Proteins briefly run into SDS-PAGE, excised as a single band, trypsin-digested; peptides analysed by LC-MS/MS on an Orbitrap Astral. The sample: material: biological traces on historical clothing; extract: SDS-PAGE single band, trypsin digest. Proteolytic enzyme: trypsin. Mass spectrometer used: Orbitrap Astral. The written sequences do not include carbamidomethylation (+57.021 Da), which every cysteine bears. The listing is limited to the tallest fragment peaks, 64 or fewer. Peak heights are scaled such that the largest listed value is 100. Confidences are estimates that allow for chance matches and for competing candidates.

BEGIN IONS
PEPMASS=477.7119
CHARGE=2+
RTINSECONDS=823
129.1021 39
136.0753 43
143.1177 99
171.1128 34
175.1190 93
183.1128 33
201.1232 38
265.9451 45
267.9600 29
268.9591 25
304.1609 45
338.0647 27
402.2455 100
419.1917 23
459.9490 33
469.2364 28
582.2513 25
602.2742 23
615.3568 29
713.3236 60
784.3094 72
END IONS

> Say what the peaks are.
[(175.1190, "y1+"), (304.1609, "y2+"), (419.1917, "y3+"), (582.2513, "y4+"), (784.3094, "y6+"), (171.1128, "b2+"), (143.1177, "a2+"), (183.1128, "internal LS-H2O"), (201.1232, "internal LS"), (136.0753, "imm(Y)")]

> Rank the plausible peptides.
{"GLSDYDER": "99%"}

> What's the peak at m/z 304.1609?
Peak at m/z 304.1609, assigned y2+: the last 2 residues (ER), charge 1+.

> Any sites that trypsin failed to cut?
No, none.

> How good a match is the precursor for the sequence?
The expected m/z is 477.7118, making the error +0.2 ppm.

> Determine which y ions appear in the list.
y1, y2, y3, y4 and y6.